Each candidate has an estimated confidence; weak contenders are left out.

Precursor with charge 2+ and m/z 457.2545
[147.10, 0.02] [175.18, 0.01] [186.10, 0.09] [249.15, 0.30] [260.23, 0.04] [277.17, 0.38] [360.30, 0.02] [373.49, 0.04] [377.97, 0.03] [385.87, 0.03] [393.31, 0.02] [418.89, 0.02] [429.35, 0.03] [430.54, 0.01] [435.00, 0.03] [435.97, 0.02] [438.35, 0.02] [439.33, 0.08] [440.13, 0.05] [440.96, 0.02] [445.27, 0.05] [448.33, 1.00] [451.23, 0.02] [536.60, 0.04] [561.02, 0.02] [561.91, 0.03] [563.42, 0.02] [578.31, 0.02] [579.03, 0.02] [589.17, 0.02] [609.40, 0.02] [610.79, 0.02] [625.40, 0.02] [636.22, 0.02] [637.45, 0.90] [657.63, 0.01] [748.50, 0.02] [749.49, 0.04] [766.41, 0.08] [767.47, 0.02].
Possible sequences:
  FETYIIK (almost certain)
Calculated mass: 912.4957 Da; Bond coverage: 4 of 6; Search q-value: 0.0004; Protein: Aspartate 1-decarboxylase (panD, Q89ZR7); Observed mass: 912.494 Da; Order not shown by the fragments: T3-Y4, I6-K7
Peak identities: precursor-18(2+) at 448.33, y5 at 637.45, b2 at 277.17, a2 at 249.15, y6 at 766.41, y2 at 260.23, y3 at 373.49

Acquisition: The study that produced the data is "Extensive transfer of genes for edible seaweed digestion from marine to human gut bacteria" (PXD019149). Sample: Bacteroides thetaiotaomicron. Recorded for this sample: strain: 3731. Protease: trypsin. Run on LTQ Orbitrap Classic, fragmented with CID. MS2 resolution: low (0.5 m/z tolerance).